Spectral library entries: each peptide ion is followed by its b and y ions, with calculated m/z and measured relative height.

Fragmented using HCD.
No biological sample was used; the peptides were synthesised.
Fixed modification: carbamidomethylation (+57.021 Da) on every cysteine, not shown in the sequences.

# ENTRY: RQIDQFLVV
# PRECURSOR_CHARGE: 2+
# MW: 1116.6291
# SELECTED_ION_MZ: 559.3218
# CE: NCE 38
m/z	relative abundance	ion
118.09	7	y1
217.15	24	y2
257.14	3	b4++
285.17	4	b2
321.17	3	b5++
394.71	2	b6++
398.25	6	b3
513.28	50	b4
641.34	94	b5
788.40	100	b6
901.49	51	b7
1000.56	4	b8

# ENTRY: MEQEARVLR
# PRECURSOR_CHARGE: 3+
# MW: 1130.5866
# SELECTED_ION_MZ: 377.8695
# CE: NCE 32
m/z	relative abundance	ion
175.12	49	y1
261.09	4	b2
272.19	2	y4++
288.20	11	y2
307.71	43	y5++
372.23	22	y6++
387.27	15	y3
436.26	65	y7++
500.78	100	y8++
743.45	13	y6

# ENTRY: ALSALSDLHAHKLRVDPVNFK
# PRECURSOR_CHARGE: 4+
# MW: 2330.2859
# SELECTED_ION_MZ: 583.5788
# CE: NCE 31
m/z	relative abundance	ion
147.11	14	y1
185.13	32	b2
254.15	8	y4++
272.16	11	b3
294.18	8	y2
343.20	2	b4
408.22	6	y3
487.77	1	y8++
520.96	4	y13+++
544.32	2	y9++
558.66	10	y14+++
597.00	4	y15+++
604.35	28	y5
608.36	3	y10++
626.01	31	y16+++
663.71	37	y17+++
676.89	8	y11++
687.38	22	y18+++
712.41	13	y12++
716.40	100	y19+++
754.09	2	y20+++
780.94	13	y13++
837.48	7	y14++
895.00	5	y15++
938.51	16	y16++
995.06	5	y17++

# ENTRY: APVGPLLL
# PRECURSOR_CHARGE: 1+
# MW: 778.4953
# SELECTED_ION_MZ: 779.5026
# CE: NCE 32
m/z	relative abundance	ion
169.10	14	b2
245.19	18	y2
268.17	100	b3
325.19	27	b4
422.24	13	b5
455.32	51	y4
512.34	37	y5
535.32	66	b6
648.41	52	b7
708.47	29	y7

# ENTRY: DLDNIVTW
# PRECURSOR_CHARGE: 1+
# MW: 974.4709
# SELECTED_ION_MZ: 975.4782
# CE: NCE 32
m/z	relative abundance	ion
229.12	41	b2
306.14	17	y2
344.15	46	b3
458.19	100	b4
571.27	83	b5
670.34	8	b6

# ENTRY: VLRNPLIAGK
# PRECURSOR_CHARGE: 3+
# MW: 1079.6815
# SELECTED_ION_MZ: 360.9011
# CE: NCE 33
m/z	relative abundance	ion
147.11	24	y1
204.13	50	y2
213.16	2	b2
242.16	5	b4++
275.17	50	y3
290.68	8	b5++
369.26	13	b3
388.26	34	y4
434.77	2	y8++
439.28	1	b8++
483.30	100	b4
491.31	5	y9++
501.34	3	y5
580.36	2	b5
598.39	1	y6
693.44	8	b6

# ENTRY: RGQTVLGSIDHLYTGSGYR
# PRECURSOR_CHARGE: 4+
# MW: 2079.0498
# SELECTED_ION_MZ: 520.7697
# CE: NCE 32
m/z	relative abundance	ion
175.12	21	y1
271.66	5	b5++
342.19	19	b3
395.20	7	y3
443.24	86	b4
482.24	13	y4
527.26	21	y9++
539.26	23	y5
542.30	100	b5
582.81	6	b11++
584.77	12	y10++
640.30	34	y6
641.31	10	y11++
655.39	9	b6
684.83	12	y12++
713.34	96	y13++
769.88	69	y14++
803.37	65	y7
819.42	4	y15++
916.45	29	y8
1027.55	6	b10
1053.51	12	y9
1168.54	11	y10

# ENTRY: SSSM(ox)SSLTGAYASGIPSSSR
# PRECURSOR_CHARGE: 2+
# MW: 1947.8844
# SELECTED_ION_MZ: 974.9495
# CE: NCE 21
m/z	relative abundance	ion
349.18	3	y3
409.14	1	b4
436.22	1	y4
496.17	1	b5
533.27	100	y5
646.35	3	y6
696.29	4	b7
703.37	10	y7
790.41	15	y8
797.33	7	b8
854.36	1	b9
861.44	16	y9
887.92	4	y18++
925.39	9	b10
1024.51	18	y10
1088.46	7	b11
1095.54	6	y11
1152.56	21	y12
1159.49	7	b12
1246.53	4	b13
1253.61	19	y13
1303.55	3	b14
1366.70	4	y14
1416.63	36	b15
1453.73	3	y15
1540.76	3	y16

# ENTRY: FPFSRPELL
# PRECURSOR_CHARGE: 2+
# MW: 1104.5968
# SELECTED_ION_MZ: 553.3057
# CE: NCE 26
m/z	relative abundance	ion
132.10	5	y1
245.13	15	b2
245.19	4	y2
392.20	3	b3
431.25	3	y7++
471.28	4	y4
479.77	100	y8++
487.76	14	b8++
627.38	1	y5
635.33	4	b5
714.41	15	y6
861.48	48	y7
958.54	15	y8
974.51	4	b8

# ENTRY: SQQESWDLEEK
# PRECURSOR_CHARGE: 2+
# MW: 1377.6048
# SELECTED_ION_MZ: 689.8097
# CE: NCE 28
m/z	relative abundance	ion
147.11	8	y1
216.10	100	b2
276.16	20	y2
344.16	25	b3
405.20	19	y3
453.71	3	y7++
473.20	13	b4
518.28	25	y4
560.23	3	b5
582.26	10	y9++
633.31	35	y5
746.31	1	b6
819.39	30	y6
861.34	2	b7
906.42	70	y7
974.42	2	b8
1035.46	59	y8
1163.52	77	y9